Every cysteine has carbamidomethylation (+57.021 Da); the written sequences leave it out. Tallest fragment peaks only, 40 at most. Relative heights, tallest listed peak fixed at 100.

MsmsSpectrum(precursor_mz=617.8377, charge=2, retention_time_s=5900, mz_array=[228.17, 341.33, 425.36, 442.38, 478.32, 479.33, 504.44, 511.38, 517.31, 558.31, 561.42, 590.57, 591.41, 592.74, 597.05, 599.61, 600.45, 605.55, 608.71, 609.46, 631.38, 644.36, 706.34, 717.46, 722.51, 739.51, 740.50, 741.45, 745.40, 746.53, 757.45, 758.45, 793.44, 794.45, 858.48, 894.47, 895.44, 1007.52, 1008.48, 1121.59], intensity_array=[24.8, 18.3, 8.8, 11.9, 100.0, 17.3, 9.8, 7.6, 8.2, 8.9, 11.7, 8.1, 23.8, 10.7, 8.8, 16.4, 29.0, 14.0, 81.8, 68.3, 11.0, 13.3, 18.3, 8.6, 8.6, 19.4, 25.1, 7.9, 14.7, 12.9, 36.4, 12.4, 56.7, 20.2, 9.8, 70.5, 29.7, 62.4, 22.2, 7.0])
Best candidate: INLTSDIPFSK (high)
PTMs: none
Calculated monoisotopic mass: 1233.6605 Da
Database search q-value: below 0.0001
Matched peaks: b2 228.17, b3 341.33, b4-NH3 425.36, b4 442.38, y4 478.32, y4 M+1 479.33, y9++ 504.44, b5-H2O 511.38, y10++ 561.42, y5 591.41, precursor-H2O++ 608.71, b6 644.36, y6 706.34, b7-H2O 739.51, b7-NH3 740.50, b7-NH3 M+1 741.45, b7 757.45, b7 M+1 758.45, y7 793.44, y7 M+1 794.45, y8 894.47, y8 M+1 895.44, y9 1007.52, y9 M+1 1008.48, y10 1121.59

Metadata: The biological source of the sample is Magallana gigas. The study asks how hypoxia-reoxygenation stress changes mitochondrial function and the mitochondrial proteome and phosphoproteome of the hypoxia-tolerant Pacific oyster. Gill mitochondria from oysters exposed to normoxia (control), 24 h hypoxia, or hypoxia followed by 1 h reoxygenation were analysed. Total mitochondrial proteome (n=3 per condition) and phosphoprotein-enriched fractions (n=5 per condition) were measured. The enzyme used for digestion was trypsin. The method of fragmentation was CID. MS2 resolution: low (0.5 m/z tolerance).